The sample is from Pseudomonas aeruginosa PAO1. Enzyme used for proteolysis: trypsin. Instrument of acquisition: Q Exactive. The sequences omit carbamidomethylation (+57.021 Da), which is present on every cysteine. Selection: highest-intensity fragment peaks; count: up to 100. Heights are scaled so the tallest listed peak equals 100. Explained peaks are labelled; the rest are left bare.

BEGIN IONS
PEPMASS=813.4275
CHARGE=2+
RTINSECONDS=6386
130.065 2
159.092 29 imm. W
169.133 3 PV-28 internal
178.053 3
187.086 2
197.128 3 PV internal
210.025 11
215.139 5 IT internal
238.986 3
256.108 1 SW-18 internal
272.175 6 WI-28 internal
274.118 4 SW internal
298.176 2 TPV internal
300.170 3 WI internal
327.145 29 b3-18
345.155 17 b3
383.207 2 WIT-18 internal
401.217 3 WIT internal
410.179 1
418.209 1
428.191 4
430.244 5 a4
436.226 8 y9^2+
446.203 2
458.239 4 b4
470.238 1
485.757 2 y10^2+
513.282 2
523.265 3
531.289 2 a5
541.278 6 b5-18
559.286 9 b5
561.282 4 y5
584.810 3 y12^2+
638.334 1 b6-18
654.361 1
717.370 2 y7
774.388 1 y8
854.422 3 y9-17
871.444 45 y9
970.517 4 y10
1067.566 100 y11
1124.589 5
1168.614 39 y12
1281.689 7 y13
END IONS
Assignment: ASWITPVPGGVGPMTR - very strong
Modifications: none
Theoretical neutral mass: 1624.8395 Da
Intensity explained: 89%
Species: Pseudomonas aeruginosa
Residues whose order the peaks leave open: A1-W3, G10-V11, G12-R16